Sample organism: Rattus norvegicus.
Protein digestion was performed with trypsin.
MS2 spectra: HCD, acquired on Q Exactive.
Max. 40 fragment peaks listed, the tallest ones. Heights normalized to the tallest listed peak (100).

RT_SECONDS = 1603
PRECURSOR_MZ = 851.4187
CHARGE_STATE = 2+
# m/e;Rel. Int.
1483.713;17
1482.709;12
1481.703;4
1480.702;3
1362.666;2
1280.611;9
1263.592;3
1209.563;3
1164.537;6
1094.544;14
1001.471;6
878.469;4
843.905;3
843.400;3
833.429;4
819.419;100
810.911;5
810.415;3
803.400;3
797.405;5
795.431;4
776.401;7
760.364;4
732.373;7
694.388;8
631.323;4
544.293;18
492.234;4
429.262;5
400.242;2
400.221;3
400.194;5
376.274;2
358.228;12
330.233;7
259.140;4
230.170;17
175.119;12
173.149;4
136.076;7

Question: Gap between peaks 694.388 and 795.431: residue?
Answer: The gap amounts to 101.043; the matching residue is threonine (T) at residue mass 101.048.

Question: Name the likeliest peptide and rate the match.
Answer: [TMT6plex]-QADSEM[Oxidation]TGYVVTR
Certainty: 99%

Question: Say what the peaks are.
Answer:
y1	175.119
y6	694.388
y7	795.431
b1	358.228
b2	429.262
b3	544.293
b4	631.323
b5	760.364
y2-NH3	259.140
y8-CH4SO	878.469
y10-CH4SO	1094.544
y11-CH4SO	1209.563
y12-CH4SO	1280.611
b6-CH4SO	843.400
b8-CH4SO	1001.471
b9-CH4SO	1164.537
b11-CH4SO	1362.666
a1	330.233
a5	732.373
precursor-CH4SO++	819.419
immonium Y	136.076
cleaved tag	230.170